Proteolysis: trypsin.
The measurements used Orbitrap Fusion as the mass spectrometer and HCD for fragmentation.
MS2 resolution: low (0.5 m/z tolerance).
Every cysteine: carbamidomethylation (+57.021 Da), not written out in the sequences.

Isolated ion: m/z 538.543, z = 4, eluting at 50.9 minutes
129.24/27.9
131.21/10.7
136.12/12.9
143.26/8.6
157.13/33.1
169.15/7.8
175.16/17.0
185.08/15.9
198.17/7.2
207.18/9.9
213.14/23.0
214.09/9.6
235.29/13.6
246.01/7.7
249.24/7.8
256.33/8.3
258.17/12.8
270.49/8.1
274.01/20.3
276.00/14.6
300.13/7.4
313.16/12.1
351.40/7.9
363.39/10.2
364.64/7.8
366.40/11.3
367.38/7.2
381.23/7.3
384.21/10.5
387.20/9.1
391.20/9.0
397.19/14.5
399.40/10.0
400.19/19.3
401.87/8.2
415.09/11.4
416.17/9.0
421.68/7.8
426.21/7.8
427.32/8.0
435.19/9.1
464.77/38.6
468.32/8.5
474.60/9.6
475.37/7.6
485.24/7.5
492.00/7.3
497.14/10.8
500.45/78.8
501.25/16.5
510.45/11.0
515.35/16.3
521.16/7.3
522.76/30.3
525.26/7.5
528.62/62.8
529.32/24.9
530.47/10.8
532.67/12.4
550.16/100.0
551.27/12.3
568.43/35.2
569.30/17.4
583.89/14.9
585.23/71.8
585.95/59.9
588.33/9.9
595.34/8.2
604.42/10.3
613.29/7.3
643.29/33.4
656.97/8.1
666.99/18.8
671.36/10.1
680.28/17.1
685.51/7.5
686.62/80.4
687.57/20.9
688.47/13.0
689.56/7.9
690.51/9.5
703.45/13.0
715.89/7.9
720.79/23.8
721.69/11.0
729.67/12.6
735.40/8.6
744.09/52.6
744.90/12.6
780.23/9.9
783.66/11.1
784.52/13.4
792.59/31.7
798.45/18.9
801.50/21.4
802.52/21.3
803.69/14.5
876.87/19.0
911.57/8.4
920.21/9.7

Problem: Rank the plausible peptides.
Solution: ALKSPAPDSDAVAGQLDALRR
Estimated probability: 0.99

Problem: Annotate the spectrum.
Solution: 175.16 -> y(1); 185.08 -> b(2); 313.16 -> b(3) or y(2)-H2O; 400.19 -> b(4); 426.21 -> y(3)-H2O; 464.77 -> y(8) 2+; 492.00 -> b(10) 2+; 500.45 -> y(9) 2+; 515.35 -> y(4); 528.62 -> y(15) 3+; 550.16 -> y(10) 2+; 568.43 -> b(6); 569.30 -> b(6) M+1; 585.23 -> y(11) 2+; 613.29 -> y(5)-NH3; 643.29 -> y(12) 2+; 686.62 -> y(13) 2+; 744.09 -> y(14) 2+; 792.59 -> y(15) 2+; 920.21 -> y(18) 2+

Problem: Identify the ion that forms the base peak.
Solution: The signal at m/z 550.16 is annotated y(10) 2+: the last 10 residues (VAGQLDALRR), charge 2+.

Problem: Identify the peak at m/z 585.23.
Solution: The m/z 585.23 peak is y(11) 2+, meaning the last 11 residues (AVAGQLDALRR), charge 2+.

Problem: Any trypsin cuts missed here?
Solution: 2 skipped, after K3 and R20.